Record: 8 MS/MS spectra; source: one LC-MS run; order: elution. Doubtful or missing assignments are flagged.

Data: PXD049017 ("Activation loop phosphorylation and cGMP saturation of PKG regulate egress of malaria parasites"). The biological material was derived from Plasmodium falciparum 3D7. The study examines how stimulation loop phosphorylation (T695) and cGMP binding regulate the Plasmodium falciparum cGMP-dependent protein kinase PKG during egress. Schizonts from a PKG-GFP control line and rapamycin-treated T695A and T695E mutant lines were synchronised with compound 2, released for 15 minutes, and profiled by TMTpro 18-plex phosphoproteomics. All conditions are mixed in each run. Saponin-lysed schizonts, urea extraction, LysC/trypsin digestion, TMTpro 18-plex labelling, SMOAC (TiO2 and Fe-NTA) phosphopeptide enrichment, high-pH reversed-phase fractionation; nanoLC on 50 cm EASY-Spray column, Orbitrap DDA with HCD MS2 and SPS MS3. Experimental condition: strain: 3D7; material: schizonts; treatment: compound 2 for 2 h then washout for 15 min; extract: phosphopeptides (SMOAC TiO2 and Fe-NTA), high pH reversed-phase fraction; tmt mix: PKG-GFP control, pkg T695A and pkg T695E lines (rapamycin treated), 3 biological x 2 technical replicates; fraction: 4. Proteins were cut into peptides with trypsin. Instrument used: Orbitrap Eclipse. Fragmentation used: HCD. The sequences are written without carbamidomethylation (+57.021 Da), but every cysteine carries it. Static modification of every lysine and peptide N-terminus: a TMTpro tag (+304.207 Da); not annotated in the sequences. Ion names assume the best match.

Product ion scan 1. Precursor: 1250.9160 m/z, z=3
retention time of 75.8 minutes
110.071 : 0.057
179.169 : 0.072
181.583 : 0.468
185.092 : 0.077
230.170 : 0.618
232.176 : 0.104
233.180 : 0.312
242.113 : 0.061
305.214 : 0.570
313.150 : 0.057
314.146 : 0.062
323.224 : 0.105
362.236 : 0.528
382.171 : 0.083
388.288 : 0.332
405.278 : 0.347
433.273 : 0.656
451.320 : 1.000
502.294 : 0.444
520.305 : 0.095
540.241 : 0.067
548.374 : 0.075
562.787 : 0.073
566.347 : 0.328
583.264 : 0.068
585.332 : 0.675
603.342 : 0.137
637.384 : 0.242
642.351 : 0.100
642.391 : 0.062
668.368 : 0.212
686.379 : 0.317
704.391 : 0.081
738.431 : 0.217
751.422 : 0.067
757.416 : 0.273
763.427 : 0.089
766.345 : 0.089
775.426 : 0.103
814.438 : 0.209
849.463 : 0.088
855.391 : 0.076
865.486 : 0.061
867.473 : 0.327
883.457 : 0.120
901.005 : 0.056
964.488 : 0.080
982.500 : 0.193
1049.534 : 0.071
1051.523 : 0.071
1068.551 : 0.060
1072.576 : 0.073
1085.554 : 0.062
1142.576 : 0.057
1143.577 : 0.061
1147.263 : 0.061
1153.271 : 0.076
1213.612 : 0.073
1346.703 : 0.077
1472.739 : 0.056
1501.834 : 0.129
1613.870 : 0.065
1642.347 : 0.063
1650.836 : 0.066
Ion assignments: y1 at 451.320 | y2 at 566.347 | y3 at 637.384 | y4 at 738.431 | y5 at 867.473 | y6 at 982.500 | y8 at 1501.834 | y8 2+ at 751.422 | b1 at 362.236 | b2 at 433.273 | b3 at 520.305 | y5-H2O at 849.463 | y6-H2O at 964.488 | b3-H2O at 502.294 | b4-H3PO4 at 603.342 | b5-H3PO4 at 704.391 | b6-H3PO4 at 775.426 | b6-H2O at 855.391 | a2 at 405.278 | int GANA at 314.146 | int QSKD at 763.427 | intact tag at 305.214
ID: GAST[Phospho]TAGS[Phospho]T[Phospho]TGATTGANAVQSKDETADK
Confidence: 0.10
Other candidates: GAST[Phospho]TAGS[Phospho]TT[Phospho]GATTGANAVQSKDETADK, 0.10; GAST[Phospho]TAGS[Phospho]TTGAT[Phospho]TGANAVQSKDETADK, 0.10; GAST[Phospho]TAGS[Phospho]TTGATT[Phospho]GANAVQSKDETADK, 0.10

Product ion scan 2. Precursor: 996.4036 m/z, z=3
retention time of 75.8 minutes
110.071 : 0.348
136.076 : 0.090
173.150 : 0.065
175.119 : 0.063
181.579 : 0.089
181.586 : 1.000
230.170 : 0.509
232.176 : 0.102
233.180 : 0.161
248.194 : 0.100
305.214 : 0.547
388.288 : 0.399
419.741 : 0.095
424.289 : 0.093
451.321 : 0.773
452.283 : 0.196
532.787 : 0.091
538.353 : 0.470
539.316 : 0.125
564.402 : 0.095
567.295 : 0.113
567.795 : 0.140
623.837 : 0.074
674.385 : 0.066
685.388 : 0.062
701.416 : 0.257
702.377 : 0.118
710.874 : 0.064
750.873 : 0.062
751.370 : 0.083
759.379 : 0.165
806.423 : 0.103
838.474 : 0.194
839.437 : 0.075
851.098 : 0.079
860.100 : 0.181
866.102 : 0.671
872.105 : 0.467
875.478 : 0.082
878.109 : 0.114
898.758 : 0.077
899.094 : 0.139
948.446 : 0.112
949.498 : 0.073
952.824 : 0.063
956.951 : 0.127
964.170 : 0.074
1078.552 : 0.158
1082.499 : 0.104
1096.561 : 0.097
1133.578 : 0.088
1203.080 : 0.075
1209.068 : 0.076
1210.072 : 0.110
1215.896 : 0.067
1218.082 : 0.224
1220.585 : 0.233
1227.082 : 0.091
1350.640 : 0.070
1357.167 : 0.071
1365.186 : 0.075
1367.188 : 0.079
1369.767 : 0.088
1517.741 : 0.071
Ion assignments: y1 at 451.321 | y2 at 538.353 | y3 at 701.416 | y4 at 838.474 | y4 2+ at 419.741 | y6 at 1096.561 | b1 at 452.283 | b2 at 539.316 | b3 at 702.377 | b4 at 839.437 | y5-H2O at 949.498 | y6-H2O at 1078.552 | b6-H3PO4 2+ at 532.787 | a1 at 424.289 | a3 at 674.385 | imm. H at 110.071 | imm. Y at 136.076 | intact tag at 305.214
ID: FSYHS[Phospho]RS[Phospho]IS[Phospho]S[Phospho]DEEHYSK
Confidence: 0.98
Other candidates: none close

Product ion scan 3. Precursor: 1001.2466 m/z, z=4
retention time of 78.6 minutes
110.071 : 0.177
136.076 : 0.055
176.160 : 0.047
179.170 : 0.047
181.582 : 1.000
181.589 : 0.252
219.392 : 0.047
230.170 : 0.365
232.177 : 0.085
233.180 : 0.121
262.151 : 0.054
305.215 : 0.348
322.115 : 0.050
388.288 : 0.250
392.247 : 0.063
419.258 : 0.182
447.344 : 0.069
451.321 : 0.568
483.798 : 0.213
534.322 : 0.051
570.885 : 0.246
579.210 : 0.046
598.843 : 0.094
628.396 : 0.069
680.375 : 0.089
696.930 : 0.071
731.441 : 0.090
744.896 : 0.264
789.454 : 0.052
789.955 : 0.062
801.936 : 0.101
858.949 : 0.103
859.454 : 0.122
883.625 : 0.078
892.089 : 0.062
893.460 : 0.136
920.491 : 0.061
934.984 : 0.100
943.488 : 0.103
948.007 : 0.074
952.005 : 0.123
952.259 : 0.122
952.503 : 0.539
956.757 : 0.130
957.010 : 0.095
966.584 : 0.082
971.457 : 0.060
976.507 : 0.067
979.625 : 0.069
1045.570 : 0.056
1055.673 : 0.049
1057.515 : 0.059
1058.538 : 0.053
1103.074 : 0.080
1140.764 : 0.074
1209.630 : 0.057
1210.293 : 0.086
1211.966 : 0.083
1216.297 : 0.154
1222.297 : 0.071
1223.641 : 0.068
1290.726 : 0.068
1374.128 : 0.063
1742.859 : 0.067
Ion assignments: y1 at 451.321 | y2 at 883.625 | y5 at 1140.764 | y5 2+ at 570.885 | y6 2+ at 628.396 | y7 2+ at 696.930 | b1 at 419.258 | b3 at 966.584 | b3 2+ at 483.798 | b5 2+ at 598.843 | b6 2+ at 680.375 | b7 2+ at 744.896 | b9 2+ at 858.949 | y8-H3PO4 2+ at 731.441 | y22-H3PO4 2+ at 1742.859 | b10-H3PO4 2+ at 893.460 | parent-H3PO4 4+ at 976.507 | imm. H at 110.071 | imm. Y at 136.076 | intact tag at 305.215 | b9 2+ isotope at 859.454
ID: NKDETYEIDS[Phospho]TVENDS[Phospho]HDGSLKK isolated at M+1
Confidence: 0.90
Other candidates: NKDETYEIDS[Phospho]T[Phospho]VENDSHDGSLKK isolated at M+1, 0.05

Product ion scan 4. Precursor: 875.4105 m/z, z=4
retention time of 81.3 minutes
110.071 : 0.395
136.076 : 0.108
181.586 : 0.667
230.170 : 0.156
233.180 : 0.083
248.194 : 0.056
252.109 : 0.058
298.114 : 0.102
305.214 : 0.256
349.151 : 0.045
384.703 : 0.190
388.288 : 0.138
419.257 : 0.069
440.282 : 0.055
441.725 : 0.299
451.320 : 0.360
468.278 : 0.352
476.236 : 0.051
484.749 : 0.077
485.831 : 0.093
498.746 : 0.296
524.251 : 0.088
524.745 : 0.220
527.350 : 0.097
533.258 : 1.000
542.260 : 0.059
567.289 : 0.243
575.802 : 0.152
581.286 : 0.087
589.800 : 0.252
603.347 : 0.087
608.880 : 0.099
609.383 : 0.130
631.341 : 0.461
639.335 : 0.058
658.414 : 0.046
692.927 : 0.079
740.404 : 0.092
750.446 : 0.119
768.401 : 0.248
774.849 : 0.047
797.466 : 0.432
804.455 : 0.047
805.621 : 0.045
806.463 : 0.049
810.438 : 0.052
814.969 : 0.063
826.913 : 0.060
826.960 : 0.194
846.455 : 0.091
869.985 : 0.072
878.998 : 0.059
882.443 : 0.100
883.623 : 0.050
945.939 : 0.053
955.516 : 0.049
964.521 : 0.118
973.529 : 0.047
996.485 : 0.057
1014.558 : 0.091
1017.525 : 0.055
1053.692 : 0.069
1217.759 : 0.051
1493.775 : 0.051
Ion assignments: y1 at 451.320 | y2 at 883.623 | y3 2+ at 485.831 | b1 at 468.278 | b2 at 631.341 | b3 at 768.401 | b3 2+ at 384.703 | b4 at 882.443 | b4 2+ at 441.725 | b5 at 996.485 | b5 2+ at 498.746 | y4-H3PO4 at 1053.692 | y4-H3PO4 2+ at 527.350 | y5-H3PO4 2+ at 608.880 | y6-H3PO4 2+ at 658.414 | b6-H3PO4 2+ at 533.258 | b7-H3PO4 2+ at 589.800 | b8-H3PO4 2+ at 639.335 | a1 at 440.282 | a2 at 603.347 | a3 at 740.404 | int HN at 252.109 | imm. H at 110.071 | imm. Y at 136.076 | intact tag at 305.214 | y5-H3PO4 2+ isotope at 609.383
ID: YYHNNS[Phospho]IVGDQENS[Phospho]VYT[Phospho]SKK
Confidence: 0.75
Other candidates: YYHNNS[Phospho]IVGDQENS[Phospho]VYTS[Phospho]KK, 0.20

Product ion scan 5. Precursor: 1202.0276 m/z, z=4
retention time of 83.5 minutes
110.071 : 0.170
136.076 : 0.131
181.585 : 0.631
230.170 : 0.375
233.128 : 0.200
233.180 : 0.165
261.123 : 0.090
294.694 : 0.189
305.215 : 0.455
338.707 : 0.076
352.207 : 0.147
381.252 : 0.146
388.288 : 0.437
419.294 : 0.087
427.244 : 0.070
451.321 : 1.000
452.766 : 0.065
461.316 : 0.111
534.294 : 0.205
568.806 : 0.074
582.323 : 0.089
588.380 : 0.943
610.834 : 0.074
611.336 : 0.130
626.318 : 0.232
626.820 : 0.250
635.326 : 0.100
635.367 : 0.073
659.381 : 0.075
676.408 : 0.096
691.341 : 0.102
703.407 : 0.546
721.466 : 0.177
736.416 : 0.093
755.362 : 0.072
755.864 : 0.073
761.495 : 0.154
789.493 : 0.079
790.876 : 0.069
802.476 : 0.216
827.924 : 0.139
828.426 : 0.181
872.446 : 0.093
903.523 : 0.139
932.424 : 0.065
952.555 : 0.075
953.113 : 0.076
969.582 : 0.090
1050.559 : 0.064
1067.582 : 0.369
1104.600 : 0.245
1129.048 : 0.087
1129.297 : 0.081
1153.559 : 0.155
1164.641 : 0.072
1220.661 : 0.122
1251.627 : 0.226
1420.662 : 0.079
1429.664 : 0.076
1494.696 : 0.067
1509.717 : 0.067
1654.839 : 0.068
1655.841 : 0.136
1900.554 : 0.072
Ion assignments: y1 at 451.321 | y2 at 588.380 | y2 2+ at 294.694 | y3 at 703.407 | y3 2+ at 352.207 | y4 at 802.476 | y5 at 903.523 | y7 2+ at 582.323 | y8 at 1220.661 | y8 2+ at 610.834 | y12 at 1654.839 | y12 2+ at 827.924 | b1 at 461.316 | b3 at 676.408 | b3 2+ at 338.707 | b4 at 789.493 | b5 at 952.555 | b6 at 1067.582 | b6 2+ at 534.294 | b3-NH3 at 659.381 | b6-NH3 at 1050.559 | b7-H3PO4 2+ at 568.806 | b8-H3PO4 at 1251.627 | b8-H3PO4 2+ at 626.318 | b10-H3PO4 at 1509.717 | b10-H3PO4 2+ at 755.362 | a4 at 761.495 | int PY-CO at 233.128 | int PY at 261.123 | int SKD at 635.367 | int TSKD at 736.416 | imm. H at 110.071 | imm. Y at 136.076 | intact tag at 305.215 | b8-H3PO4 2+ isotope at 626.820 | b10-H3PO4 2+ isotope at 755.864 | y12 2+ isotope at 828.426
ID: RTNIYDS[Phospho]DEESES[Phospho]S[Phospho]EETSKDPYSSGPYTVDHK
Confidence: 0.40
Other candidates: RTNIYDS[Phospho]DEES[Phospho]ESS[Phospho]EETSKDPYSSGPYTVDHK, 0.30; RTNIYDS[Phospho]DEES[Phospho]ES[Phospho]SEETSKDPYSSGPYTVDHK, 0.30

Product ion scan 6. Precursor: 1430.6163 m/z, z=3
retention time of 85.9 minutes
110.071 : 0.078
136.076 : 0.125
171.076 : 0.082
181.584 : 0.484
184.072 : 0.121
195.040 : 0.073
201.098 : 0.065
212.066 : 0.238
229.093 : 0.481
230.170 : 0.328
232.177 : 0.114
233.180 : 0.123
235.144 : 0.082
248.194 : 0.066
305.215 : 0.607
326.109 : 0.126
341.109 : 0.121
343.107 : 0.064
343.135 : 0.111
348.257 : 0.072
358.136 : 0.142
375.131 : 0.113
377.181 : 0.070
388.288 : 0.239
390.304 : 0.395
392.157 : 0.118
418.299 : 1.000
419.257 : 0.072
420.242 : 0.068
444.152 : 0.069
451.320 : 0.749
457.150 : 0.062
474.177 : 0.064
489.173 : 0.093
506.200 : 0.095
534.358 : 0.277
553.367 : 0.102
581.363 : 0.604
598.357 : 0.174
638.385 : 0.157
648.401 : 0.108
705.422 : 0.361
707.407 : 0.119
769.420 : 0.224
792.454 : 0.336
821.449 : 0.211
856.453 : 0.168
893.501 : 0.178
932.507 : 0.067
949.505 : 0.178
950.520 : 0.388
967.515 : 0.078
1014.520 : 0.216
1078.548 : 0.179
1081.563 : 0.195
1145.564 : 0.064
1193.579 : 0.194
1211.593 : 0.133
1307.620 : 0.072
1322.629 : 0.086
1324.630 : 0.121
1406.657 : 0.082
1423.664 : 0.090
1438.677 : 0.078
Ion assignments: y1 at 451.320 | y2 at 598.357 | y4 at 769.420 | y5 at 856.453 | y7 at 1014.520 | y8 at 1145.564 | b1 at 418.299 | b2 at 581.363 | b3 at 638.385 | y2-CH4SO at 534.358 | y3-CH4SO at 648.401 | y4-CH4SO at 705.422 | y5-CH4SO at 792.454 | y6-CH4SO at 893.501 | y7-CH4SO at 950.520 | y8-CH4SO at 1081.563 | b4-H3PO4 at 707.407 | b5-H3PO4 at 821.449 | b6-H3PO4 at 949.505 | b7-H3PO4 at 1078.548 | b8-H3PO4 at 1193.579 | b9-H3PO4 at 1322.629 | b10-H3PO4 at 1423.664 | a1 at 390.304 | a2 at 553.367 | int NN-CO at 201.098 | int NN at 229.093 | int NNN at 343.135 | int NNE at 358.136 | int NYV at 377.181 | int NNY at 392.157 | int NNNM at 474.177 | int NNEM at 489.173 | int NNNY at 506.200 | imm. Y at 136.076 | intact tag at 305.215
ID: LYGS[Phospho]NQEDETSTNNNMNNNYVNNEMGTSGNM[Oxidation]K isolated at M+1
Confidence: 0.95
Other candidates: none close

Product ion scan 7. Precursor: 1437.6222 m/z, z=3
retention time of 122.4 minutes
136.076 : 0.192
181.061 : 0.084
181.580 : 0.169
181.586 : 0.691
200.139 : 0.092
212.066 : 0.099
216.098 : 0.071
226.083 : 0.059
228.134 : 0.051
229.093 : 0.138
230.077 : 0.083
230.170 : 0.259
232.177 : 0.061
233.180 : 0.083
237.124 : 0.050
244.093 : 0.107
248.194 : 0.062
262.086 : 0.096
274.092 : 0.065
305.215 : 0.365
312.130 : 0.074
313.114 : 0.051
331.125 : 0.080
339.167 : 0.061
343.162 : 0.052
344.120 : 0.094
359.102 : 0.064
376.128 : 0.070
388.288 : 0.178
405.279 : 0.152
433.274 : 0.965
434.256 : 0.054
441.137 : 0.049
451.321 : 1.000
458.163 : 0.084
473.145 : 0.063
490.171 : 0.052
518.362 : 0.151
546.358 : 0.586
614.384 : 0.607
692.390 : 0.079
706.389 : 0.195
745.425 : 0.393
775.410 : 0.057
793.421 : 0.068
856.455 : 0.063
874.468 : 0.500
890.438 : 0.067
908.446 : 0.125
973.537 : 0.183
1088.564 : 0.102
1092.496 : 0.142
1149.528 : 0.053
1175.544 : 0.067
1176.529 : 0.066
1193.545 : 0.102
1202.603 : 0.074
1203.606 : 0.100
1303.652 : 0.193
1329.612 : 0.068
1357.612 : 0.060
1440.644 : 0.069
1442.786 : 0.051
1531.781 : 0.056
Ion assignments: y1 at 451.321 | y2 at 614.384 | y3 at 745.425 | y4 at 874.468 | y5 at 973.537 | y6 at 1088.564 | y7 at 1202.603 | y8 at 1303.652 | b1 at 433.274 | b2 at 546.358 | b3 at 706.389 | b4 at 793.421 | b5 at 908.446 | y4-H2O at 856.455 | b4-H2O at 775.410 | b5-H2O at 890.438 | b7-H3PO4 at 1092.496 | b8-H3PO4 at 1193.545 | a1 at 405.279 | a2 at 518.362 | int NI-CO at 200.139 | int TN at 216.098 | int EN-H2O at 226.083 | int NI at 228.134 | int NN at 229.093 | int ND at 230.077 | int EN at 244.093 | int NM[Oxidation] at 262.086 | int TND-H2O at 313.114 | int TND at 331.125 | int VEN at 343.162 | int NND at 344.120 | int NNM[Oxidation] at 376.128 | int NNND at 458.163 | int NNM[Oxidation]N at 490.171 | imm. Y at 136.076 | intact tag at 305.215 | y7 isotope at 1203.606
ID: QICSDS[Phospho]DTYTYNNM[Oxidation]NNNDVENITNDVEMYK isolated at M+2
Confidence: 0.35
Other candidates: QICSDS[Phospho]DTYTYNNM[Oxidation]NNNDVEN[Deamidated]ITNDVEMYK isolated at M+1, 0.15; QICSDS[Phospho]DTYTYN[Deamidated]NM[Oxidation]NNNDVENITNDVEMYK isolated at M+1, 0.10; QICSDS[Phospho]DTYTYNNM[Oxidation]N[Deamidated]NNDVENITNDVEMYK isolated at M+1, 0.10

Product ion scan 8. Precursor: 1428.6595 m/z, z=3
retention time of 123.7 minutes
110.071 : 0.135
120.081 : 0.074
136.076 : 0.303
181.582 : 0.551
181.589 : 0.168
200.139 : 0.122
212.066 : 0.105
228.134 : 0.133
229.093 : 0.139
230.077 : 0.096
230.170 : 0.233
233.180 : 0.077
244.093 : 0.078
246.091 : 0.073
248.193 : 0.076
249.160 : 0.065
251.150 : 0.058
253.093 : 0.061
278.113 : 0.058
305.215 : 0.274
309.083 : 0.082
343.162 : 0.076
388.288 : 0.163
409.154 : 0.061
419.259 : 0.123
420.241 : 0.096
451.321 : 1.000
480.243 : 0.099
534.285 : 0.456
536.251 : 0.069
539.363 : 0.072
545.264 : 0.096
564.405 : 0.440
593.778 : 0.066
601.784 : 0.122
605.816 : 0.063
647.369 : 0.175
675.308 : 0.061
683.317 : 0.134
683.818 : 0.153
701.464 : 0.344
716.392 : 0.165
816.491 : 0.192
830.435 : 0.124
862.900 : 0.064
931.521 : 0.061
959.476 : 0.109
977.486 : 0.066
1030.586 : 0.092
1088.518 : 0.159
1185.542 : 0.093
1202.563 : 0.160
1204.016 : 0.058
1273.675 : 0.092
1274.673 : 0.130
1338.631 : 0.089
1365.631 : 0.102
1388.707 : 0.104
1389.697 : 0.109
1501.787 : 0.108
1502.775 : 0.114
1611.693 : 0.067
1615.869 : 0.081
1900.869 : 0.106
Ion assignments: y1 at 451.321 | y2 at 564.405 | y3 at 701.464 | y4 at 816.491 | y5 at 931.521 | y6 at 1030.586 | y8 at 1273.675 | y9 at 1388.707 | y10 at 1501.787 | b1 at 419.259 | b2 at 534.285 | b3 at 647.369 | b4-H3PO4 at 716.392 | b5-H3PO4 at 830.435 | b6-H3PO4 at 959.476 | b7-H3PO4 at 1088.518 | b8-H3PO4 at 1202.563 | b9-H3PO4 at 1365.631 | int NI-CO at 200.139 | int NI at 228.134 | int NN at 229.093 | int DN at 230.077 | int NE at 244.093 | int MN at 246.091 | int HL at 251.150 | int DH at 253.093 | int NY at 278.113 | int IDN at 343.162 | int NYM at 409.154 | imm. H at 110.071 | imm. Y at 136.076 | intact tag at 305.215 | y8 isotope at 1274.673
ID: NDLS[Phospho]NEENYMNIYDNNNNIIIDNEVDDHLK isolated at M+1
Confidence: 0.99
Other candidates: none close